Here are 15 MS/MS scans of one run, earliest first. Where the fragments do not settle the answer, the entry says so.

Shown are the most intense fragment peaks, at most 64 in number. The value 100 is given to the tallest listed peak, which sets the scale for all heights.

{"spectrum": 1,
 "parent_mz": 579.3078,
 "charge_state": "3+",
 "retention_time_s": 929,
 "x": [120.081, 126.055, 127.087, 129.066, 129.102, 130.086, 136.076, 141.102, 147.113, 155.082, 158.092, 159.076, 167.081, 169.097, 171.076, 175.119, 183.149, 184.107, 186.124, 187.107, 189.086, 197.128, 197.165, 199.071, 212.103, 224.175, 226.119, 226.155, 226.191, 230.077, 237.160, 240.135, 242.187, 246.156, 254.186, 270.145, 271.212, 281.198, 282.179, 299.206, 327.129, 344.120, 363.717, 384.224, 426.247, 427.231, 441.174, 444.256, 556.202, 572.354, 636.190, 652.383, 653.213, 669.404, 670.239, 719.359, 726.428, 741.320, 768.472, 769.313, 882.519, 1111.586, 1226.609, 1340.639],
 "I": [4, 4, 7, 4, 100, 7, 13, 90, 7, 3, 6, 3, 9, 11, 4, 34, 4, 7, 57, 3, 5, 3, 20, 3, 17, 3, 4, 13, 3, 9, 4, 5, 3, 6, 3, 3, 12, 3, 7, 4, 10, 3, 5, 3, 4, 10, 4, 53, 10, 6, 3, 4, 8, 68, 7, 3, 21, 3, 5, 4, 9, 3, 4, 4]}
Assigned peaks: no assignments
Call: no reliable match

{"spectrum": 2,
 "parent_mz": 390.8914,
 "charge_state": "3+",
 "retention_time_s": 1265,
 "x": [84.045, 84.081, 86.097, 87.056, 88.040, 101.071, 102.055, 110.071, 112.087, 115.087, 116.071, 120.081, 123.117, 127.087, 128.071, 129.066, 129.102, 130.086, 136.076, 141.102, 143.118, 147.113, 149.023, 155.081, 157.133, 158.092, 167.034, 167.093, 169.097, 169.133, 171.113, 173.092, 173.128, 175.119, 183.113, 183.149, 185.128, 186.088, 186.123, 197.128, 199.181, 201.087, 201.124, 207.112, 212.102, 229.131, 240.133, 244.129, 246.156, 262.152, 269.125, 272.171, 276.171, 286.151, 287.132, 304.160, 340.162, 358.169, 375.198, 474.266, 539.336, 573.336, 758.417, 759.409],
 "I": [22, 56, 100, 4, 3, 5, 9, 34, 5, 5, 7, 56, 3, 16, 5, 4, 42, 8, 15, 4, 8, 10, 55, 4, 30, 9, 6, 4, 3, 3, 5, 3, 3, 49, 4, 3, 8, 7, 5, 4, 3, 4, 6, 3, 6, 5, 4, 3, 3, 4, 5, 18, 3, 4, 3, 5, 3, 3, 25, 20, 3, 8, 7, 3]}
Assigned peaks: y1 +R 175.119; y2 +E 304.160; y3 +A 375.198; y4 +V 474.266; y5 +V 573.336; y7 +GQ 758.417; b2 +AL 185.128; y1-NH3 158.092; y2-H2O 286.151; y2-NH3 287.132; y3-NH3 358.169; a2 157.133; immonium E-H2O 84.045; immonium L/I 86.097; immonium Q 101.071; immonium E 102.055; immonium R-NH3 112.087
Call: ALGK[+43.0058]GQVVAER - 0.90
Modifications: carbamylation on K4 | Elemental formula: C49H87N17O16 | Residues the ladder does not order: A1-L2, G3-K4, G5-Q6

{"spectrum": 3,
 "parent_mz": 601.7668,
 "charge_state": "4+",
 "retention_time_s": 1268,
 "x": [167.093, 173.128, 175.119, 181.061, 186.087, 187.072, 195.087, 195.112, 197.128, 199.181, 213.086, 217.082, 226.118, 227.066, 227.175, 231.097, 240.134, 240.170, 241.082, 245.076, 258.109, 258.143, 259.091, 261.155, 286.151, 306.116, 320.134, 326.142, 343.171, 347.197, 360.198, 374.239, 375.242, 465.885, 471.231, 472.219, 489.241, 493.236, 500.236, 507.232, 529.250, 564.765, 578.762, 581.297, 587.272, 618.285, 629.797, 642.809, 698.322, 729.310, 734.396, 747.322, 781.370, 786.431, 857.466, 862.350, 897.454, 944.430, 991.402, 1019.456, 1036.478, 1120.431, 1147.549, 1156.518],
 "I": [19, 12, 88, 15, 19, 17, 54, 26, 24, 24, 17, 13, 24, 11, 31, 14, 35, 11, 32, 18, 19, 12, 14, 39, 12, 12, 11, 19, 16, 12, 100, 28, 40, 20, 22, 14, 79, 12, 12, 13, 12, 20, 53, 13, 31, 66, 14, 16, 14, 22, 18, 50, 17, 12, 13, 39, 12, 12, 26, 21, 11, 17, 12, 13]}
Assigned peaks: y1 +R 175.119; y3 +GQ 360.198; y4 +E 489.241; y5 +E 618.285; y6 +E 747.322; y7 +D 862.350; y8 +E 991.402; y9 +E 1120.431; b2 +HG 195.087; b8++ 507.232; b9 +E[+14.0157] 1156.518; b9++ 578.762; b10++ +K 642.809; y2-NH3 286.151; y3-NH3 343.171; y4-H2O 471.231; y4-NH3 472.219; y6-H2O 729.310; b3-H2O 306.116; b11-H2O++ 698.322; a2 167.093; GQ internal 186.087; GE internal 187.072; ED-CO internal 217.082; ED-H2O internal 227.066; EE-CO internal 231.097; KE-H2O internal 240.134; EE-H2O internal 241.082; ED internal 245.076; KE internal 258.143; EE internal 259.091; GEWR internal 529.250
Call: HGEWRPSYE[+14.0157]KEEDEEEGQR - 0.70; HGE[+14.0157]WRPSYEKEEDEEEGQR - 0.15

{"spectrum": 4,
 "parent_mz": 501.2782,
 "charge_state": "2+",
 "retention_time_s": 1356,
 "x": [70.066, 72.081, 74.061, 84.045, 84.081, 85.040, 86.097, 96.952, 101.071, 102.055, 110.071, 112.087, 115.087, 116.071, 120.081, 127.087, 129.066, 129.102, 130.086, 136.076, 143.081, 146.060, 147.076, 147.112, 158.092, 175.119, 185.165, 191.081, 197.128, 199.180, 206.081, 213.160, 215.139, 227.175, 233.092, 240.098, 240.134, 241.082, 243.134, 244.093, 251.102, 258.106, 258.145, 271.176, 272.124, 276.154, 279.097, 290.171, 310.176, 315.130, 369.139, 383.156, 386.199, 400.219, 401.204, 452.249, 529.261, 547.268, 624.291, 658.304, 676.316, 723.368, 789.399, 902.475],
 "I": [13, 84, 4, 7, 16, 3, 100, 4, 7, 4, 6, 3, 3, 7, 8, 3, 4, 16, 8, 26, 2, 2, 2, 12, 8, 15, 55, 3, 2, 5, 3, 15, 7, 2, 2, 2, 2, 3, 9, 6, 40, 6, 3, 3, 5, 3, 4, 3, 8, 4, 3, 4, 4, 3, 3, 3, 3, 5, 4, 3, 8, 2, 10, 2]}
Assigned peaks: y1 +K 147.112; y2 +E[+14.0157] 290.171; y4 +EQ 547.268; y5 +E 676.316; y6 +L 789.399; y7 +L 902.475; b2 +VL 213.160; y1-H2O 129.102; y1-NH3 130.086; y3-H2O 400.219; y3-NH3 401.204; y4-H2O 529.261; y5-H2O 658.304; y6-H2O++ 386.199; a2 185.165; LL-CO internal 199.180; LE-CO internal 215.139; LL internal 227.175; EQ-H2O internal 240.098; LE internal 243.134; EQ internal 258.106; QE[+14.0157] internal 272.124; immonium V 72.081; immonium E-H2O 84.045; immonium K-NH3 84.081; immonium L/I 86.097; immonium Q 101.071; immonium E 102.055
Call: VLLEEQE[+14.0157]K - 0.50; VLLEE[+14.0157]QEK - 0.25; something else - 0.25

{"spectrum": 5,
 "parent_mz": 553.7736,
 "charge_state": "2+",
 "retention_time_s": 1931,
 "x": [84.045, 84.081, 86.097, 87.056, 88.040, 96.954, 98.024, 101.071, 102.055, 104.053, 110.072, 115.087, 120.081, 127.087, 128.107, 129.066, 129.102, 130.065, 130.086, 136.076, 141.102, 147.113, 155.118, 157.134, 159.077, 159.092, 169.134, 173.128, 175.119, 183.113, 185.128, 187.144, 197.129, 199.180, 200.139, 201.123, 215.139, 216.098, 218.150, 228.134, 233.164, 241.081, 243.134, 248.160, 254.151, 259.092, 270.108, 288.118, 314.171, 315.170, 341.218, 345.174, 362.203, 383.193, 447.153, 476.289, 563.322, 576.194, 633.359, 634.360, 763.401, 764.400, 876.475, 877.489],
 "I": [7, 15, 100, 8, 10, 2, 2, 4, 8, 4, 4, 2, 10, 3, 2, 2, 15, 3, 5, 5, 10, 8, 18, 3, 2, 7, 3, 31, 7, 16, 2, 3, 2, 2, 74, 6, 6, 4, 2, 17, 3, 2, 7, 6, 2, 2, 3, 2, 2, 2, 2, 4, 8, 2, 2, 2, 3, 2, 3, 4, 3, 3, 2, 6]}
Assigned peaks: no assignments
Call: none found

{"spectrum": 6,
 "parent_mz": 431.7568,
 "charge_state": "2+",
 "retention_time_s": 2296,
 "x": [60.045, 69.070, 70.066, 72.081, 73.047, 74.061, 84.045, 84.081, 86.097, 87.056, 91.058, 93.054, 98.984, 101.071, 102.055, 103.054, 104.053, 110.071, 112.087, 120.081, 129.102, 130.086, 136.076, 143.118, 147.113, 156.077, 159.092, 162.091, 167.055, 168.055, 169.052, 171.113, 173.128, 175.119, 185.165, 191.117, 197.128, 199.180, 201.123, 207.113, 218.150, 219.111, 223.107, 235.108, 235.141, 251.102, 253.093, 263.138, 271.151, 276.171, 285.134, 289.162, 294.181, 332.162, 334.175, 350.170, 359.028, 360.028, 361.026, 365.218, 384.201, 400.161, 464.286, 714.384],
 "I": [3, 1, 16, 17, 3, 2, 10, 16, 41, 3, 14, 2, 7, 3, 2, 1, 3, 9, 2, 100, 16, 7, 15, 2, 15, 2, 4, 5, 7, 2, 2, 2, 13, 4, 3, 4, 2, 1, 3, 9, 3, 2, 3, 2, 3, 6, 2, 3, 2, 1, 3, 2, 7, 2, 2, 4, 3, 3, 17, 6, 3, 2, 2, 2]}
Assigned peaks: no assignments
Call: no reliable match

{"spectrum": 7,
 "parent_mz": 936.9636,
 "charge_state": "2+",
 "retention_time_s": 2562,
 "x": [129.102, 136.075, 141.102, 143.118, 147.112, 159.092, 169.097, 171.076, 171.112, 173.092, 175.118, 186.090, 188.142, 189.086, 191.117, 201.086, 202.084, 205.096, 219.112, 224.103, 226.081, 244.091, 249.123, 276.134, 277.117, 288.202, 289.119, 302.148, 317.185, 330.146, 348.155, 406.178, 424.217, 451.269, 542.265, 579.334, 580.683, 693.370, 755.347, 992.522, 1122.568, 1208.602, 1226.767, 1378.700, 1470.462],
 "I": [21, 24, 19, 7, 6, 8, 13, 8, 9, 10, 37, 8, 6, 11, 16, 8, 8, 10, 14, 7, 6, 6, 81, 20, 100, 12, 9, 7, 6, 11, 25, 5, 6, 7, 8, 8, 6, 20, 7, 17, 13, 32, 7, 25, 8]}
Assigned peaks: y1 +R 175.118; y2 +L 288.202; y3 +Y 451.269; y4 +Q 579.334; y5 +N 693.370; y7 +NK[+57.0215] 992.522; y9 +SE 1208.602; y11 +GL 1378.700; b2 +FE 277.117; b3 +A 348.155; b3-H2O 330.146; a2 249.123; GL-CO internal 143.118; GL internal 171.112; EA-CO internal 173.092; AF-CO internal 191.117; EA internal 201.086; FG internal 205.096; AF internal 219.112; EN-H2O internal 226.081; EN internal 244.091; AFG internal 276.134; NK[+57.0215]NQ internal 542.265; immonium Y 136.075
Call: FEAFGLSENK[+57.0215]NQYLR - 0.75; something else - 0.25

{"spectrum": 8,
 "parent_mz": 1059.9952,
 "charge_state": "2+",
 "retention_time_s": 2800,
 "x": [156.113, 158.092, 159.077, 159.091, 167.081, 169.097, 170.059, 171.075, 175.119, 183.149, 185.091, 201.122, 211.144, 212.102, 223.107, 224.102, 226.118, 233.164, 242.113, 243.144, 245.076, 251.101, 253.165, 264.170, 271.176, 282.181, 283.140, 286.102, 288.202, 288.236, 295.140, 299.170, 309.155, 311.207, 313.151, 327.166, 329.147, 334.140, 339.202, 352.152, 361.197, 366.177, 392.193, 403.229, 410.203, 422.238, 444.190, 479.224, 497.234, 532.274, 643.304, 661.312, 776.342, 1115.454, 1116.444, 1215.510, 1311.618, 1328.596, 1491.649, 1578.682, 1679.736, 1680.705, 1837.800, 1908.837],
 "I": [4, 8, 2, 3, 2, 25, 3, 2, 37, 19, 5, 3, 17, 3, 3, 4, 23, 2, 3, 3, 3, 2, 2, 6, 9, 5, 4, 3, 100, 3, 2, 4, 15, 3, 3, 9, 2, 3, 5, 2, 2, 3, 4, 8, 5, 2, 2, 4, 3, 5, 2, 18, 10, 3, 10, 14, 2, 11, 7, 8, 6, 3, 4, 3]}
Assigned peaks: y1 +R 175.119; y2 +L 288.202; y3 +D 403.229; y4 +E 532.274; y5 +E 661.312; y6 +D 776.342; y9 +N[-17.0265]QD 1116.444; y10 +V 1215.510; y11 +L 1328.596; y12 +Y 1491.649; y13 +S 1578.682; y14 +T 1679.736; y16 +GT 1837.800; y17 +A 1908.837; b2 +IP 211.144; b3 +A 282.181; b4 +G 339.202; y1-NH3 158.092; y2-NH3 271.176; y5-H2O 643.304; b3-H2O 264.170; b5-H2O 422.238; a2 183.149; a4 311.207; GT internal 159.077; PA internal 169.097; SY-CO internal 223.107; PAG internal 226.118; DE internal 245.076; SY internal 251.101; PAGT internal 327.166; TSY-H2O internal 334.140; TSY internal 352.152
Call: IPAGTTSYLVN[-17.0265]QDDEEDLR - 0.35; LPAGTTSYLVN[-17.0265]QDDEEDLR - 0.35; something else - 0.30

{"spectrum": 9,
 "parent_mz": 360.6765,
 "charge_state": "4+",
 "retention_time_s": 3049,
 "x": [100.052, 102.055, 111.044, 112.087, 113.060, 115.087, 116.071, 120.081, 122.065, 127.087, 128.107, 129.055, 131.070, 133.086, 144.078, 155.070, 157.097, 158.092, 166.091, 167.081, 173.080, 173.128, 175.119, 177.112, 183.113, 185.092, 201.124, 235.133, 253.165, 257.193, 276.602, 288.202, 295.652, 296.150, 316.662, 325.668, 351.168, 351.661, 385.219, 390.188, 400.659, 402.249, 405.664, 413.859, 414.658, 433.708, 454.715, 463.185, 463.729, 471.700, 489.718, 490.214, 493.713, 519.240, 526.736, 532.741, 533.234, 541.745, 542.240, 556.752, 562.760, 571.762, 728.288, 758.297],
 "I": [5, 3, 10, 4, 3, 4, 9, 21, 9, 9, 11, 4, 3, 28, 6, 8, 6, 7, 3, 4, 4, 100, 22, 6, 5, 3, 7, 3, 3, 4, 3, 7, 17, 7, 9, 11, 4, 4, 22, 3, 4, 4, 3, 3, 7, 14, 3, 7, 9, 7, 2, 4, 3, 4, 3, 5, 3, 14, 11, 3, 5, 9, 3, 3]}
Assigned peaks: y1 +R 175.119; y2 +L 288.202; y3 +N 402.249; y6++ +E[+37.9469]PI 390.188; y7++ +F 463.729; y9++ +SE 571.762; b2 +SL 201.124; y1-NH3 158.092; y3-NH3 385.219; y7-H2O++ 454.715; y8-H2O++ 519.240; y9-H2O++ 562.760; b2-H2O 183.113; a2 173.128; PS-CO internal 157.097; PS-H2O internal 167.081; PS internal 185.092; immonium E 102.055; immonium R-NH3 112.087; immonium F 120.081
Call: SLPSEFEPINLR with a calcium ion in place of two protons (+37.947 Da) (unlocalised) - 0.90

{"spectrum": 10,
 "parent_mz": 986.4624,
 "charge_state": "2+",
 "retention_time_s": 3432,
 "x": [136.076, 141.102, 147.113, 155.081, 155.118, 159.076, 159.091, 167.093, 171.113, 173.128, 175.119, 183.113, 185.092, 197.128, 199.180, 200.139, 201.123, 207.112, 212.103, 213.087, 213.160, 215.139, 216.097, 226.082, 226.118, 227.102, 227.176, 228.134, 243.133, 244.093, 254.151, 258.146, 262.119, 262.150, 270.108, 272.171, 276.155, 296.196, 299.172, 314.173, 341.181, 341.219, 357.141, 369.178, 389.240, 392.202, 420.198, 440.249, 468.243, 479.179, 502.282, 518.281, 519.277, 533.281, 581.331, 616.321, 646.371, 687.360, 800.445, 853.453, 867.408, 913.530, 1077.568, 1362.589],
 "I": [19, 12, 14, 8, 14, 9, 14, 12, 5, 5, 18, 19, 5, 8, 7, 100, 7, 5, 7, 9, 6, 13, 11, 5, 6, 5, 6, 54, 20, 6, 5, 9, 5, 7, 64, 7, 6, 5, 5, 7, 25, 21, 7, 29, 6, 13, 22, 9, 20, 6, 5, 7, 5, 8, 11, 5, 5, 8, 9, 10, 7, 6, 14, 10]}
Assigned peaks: y1 +K 147.113; y2 +E 276.155; y3 +I 389.240; y4 +E 518.281; y6 +YE[+57.0215] 867.408; b2 +NI 228.134; b3 +L 341.219; y2-H2O 258.146; a2 200.139; LEA internal 314.173; YE[+57.0215]E internal 479.179; immonium Y 136.076
Call: NILEASFNTDYE[+57.0215]EIEK - 0.35; something else - 0.65

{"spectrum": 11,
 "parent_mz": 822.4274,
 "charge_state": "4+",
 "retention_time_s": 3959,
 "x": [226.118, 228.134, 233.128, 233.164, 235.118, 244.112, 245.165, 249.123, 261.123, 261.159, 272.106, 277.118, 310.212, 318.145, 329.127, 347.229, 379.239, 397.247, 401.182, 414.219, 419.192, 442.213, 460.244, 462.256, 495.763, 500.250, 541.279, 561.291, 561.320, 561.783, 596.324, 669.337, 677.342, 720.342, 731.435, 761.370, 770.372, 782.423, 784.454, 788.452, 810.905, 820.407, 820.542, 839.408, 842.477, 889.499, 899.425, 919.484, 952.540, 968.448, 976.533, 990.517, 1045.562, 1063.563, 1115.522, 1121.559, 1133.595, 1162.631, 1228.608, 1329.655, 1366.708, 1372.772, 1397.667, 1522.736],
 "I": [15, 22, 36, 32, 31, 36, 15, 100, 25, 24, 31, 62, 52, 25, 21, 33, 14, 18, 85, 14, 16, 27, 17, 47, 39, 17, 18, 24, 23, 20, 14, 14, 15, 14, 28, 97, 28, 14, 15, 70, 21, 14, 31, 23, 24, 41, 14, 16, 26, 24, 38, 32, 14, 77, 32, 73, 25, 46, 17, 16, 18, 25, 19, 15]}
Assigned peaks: y3 +TVK 347.229; y4 +D 462.256; y5 +V 561.320; y7 +GL 731.435; y8 +G 788.452; y9 +T 889.499; y10 +S 976.533; y11 +S 1063.563; y12 +V 1162.631; y14 +PI 1372.772; b2 +FE 277.118; b12 1397.667; y11-H2O 1045.562; b16-H2O++ 899.425; a2 249.123; GGL internal 228.134; VPI internal 310.212; PYG internal 318.145; PC[+71.0371]G internal 329.127; PIVS internal 397.247; PYGT internal 419.192; PC[+71.0371]GL internal 442.213; PC[+71.0371]GLV internal 541.279; PC[+71.0371]GLVQ internal 669.337
Call: FEPC[+71.0371]GLVQLHAMPYGTVPIVSSTGGLVDTVK - 0.35; something else - 0.65

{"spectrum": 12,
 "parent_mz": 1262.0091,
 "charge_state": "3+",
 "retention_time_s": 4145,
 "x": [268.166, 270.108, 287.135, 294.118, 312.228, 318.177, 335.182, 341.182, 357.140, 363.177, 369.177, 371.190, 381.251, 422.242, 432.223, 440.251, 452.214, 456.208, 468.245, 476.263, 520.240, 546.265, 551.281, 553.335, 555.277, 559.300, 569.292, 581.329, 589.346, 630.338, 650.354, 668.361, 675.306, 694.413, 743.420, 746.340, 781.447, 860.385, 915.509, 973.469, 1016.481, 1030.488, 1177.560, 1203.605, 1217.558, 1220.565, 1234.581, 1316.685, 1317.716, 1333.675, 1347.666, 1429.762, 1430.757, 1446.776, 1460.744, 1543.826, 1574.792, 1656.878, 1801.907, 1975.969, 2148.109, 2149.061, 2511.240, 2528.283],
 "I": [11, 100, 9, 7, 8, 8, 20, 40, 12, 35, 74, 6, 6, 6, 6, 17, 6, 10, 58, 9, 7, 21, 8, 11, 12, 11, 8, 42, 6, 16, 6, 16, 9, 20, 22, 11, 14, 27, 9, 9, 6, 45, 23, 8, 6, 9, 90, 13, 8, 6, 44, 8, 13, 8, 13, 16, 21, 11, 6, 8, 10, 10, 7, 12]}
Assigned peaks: y2 +E[+14.0157]R 318.177; y3 +N 432.223; y4 +N 546.265; y5 +E 675.306; y6 +A 746.340; y7 +N 860.385; y8 +I 973.469; y9 +G 1030.488; y10 +F 1177.560; y11 +G 1234.581; y12 +L 1347.666; y13 +L 1460.744; y14 +N 1574.792; y16 +NL 1801.907; y18 +SS 1975.969; y24 2528.283; b6 569.292; b7 +V 668.361; b8 +I 781.447; y11-NH3 1217.558; b5-H2O 452.214; b6-H2O 551.281; b7-H2O 650.354; PVA internal 268.166; PGD internal 270.108; VVI internal 312.228; SPGD internal 357.140; PAGH internal 363.177; PGDV internal 369.177; GDVV internal 371.190; PVAI internal 381.251; PGDVV internal 468.245; PVAITA internal 553.335; PAGHPV internal 559.300; PGDVVI internal 581.329
Call: LSPGDVVIIPAGHPVAITASSNLNLLGFGINAENNE[+14.0157]R - 0.90
Modifications: methylation on E36 | Elemental formula: C167H271N47O53 | Residues the ladder does not order: L1-V6, I9-H13, P14-A19, N22-L23, E36-R37

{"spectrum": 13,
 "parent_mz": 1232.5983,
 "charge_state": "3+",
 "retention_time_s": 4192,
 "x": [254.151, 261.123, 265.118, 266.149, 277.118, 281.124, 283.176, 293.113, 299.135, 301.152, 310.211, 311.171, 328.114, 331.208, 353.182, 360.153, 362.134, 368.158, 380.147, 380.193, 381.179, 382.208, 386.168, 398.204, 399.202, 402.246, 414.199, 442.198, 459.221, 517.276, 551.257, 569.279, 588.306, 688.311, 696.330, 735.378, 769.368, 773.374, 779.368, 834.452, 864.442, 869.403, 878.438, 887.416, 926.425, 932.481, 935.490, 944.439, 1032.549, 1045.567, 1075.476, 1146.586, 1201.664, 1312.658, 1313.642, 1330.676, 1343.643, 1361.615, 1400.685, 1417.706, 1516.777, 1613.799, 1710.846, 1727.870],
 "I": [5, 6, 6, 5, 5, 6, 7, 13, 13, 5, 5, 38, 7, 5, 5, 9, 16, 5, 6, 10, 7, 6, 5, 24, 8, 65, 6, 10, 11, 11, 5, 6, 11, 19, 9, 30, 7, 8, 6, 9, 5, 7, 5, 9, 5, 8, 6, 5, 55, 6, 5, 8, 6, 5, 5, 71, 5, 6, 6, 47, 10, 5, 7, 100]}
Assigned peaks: y3 +VGR 331.208; y4 +A 402.246; y5 +D 517.276; y6 +A 588.306; y7 +F 735.378; y8 +V 834.452; y9 +T 935.490; y10 +P 1032.549; y11 +N 1146.586; y13 +PS 1330.676; y14 +S 1417.706; y15 +V 1516.777; y17 +PN 1727.870; y17++ 864.442; b4 360.153; b5 +V 459.221; b9 887.416; b10 +G 944.439; b11 +M 1075.476; b15 1361.615; y13-H2O 1312.658; y13-NH3 1313.642; y14-NH3 1400.685; y16-NH3 1613.799; y17-NH3 1710.846; b5-NH3 442.198; b9-H2O 869.403; b10-H2O 926.425; YE-CO internal 265.118; PSN-H2O internal 281.124; YE internal 293.113; PSN internal 299.135; NVS internal 301.152; PNV internal 311.171; YES-H2O internal 362.134; YES internal 380.147; SPSN internal 386.168; PNVS internal 398.204; ANVE internal 414.199
Call: SSANVEDLAGMSAAGLYESIPNVSPSNPTVFADAVGR picked at isotope +2 - 0.99
Modifications: none | Elemental formula: C158H249N43O57S | Residues the ladder does not order: S1-N4, E6-A9, S12-G15, L16-I20, P21-N22, P25-S26, V35-R37

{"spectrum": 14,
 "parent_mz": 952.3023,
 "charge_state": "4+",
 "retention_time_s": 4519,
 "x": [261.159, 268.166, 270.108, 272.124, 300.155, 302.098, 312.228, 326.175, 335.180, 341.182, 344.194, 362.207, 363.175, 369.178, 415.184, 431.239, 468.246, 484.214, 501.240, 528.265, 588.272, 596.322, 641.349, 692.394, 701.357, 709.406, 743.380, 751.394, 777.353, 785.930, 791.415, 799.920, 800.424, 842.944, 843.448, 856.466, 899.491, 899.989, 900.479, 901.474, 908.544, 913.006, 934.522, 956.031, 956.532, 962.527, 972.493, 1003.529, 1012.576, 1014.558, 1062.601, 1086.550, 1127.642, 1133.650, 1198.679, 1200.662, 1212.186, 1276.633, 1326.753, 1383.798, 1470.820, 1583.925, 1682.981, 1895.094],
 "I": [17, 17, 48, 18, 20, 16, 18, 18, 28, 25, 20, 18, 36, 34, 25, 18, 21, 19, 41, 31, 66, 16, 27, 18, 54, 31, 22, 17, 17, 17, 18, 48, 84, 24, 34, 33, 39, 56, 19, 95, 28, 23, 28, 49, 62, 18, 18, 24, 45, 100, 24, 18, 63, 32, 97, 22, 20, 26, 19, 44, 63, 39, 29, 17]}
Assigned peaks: y4 501.240; y5 +S 588.272; y6 +L 701.357; y7 +V 800.424; y8 +T 901.474; y9 +L 1014.558; y10 +I 1127.642; y11 +A 1198.679; y12 +K 1326.753; y14 +SG 1470.820; y15 +L 1583.925; y16 +V 1682.981; b8 908.544; b10 +PQ 1133.650; b12 +HI 1383.798; b12++ 692.394; b15++ +DAD 842.944; b16++ +L 899.491; b17++ +I 956.031; b18++ +L 1012.576; y4-NH3 484.214; IF internal 261.159; IDA internal 300.155; DAD internal 302.098; LVV internal 312.228; SGKA internal 344.194; TIF internal 362.207; PQH internal 363.175; IDAD internal 415.184; PHTIF internal 596.322; PHTIFL internal 709.406; b15++ isotope 843.448; b16++ isotope 899.989; b17++ isotope 956.532
Call: AKPHTIFLPQHIDADLILVVLSGKAILTVLSPNDR picked at isotope +1 - 0.99
Modifications: none | Elemental formula: C175H290N46O48 | Residues the ladder does not order: A1-L8, P9-Q10, H11-I12, D13-D15, S22-G23, P32-R35

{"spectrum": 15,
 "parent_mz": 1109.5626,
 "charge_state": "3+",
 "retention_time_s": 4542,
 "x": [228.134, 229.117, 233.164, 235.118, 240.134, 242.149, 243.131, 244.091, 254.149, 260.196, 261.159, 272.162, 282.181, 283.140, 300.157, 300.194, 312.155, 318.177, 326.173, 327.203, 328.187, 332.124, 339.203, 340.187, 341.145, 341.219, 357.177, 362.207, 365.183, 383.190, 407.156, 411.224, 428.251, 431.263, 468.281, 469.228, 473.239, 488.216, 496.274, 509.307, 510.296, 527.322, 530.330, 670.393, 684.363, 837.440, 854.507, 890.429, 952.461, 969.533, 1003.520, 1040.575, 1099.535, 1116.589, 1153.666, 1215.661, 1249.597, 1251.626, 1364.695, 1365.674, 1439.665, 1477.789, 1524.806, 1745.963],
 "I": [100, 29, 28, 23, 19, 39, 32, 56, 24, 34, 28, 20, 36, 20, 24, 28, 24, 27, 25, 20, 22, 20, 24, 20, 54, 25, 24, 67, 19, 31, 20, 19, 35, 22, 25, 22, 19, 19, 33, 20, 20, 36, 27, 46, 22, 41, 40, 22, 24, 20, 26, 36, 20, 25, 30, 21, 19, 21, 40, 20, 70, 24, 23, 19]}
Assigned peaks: y2 +LK 260.196; y7 837.440; y8 +D 952.461; y9 +F 1099.535; y12 +PNE 1439.665; b3 +SIV 300.194; b4 +Q 428.251; b5 +V 527.322; b3-H2O 282.181; b4-NH3 411.224; b5-H2O 509.307; b5-NH3 510.296; VQV internal 327.203; DVL internal 328.187; PEL internal 340.187; PNE internal 341.145; IVQ internal 341.219; LKPE internal 468.281; PELE internal 469.228; PNEF internal 488.216
Call: SIVQVLKPELESLFDSTPNEFDSFEDVLK picked at isotope +1 - 0.90
Modifications: none | Elemental formula: C151H233N33O51 | Residues the ladder does not order: S1-V3, L6-T17, P18-E20, S23-V27, L28-K29

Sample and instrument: The digestion used trypsin. The fragments were produced by HCD.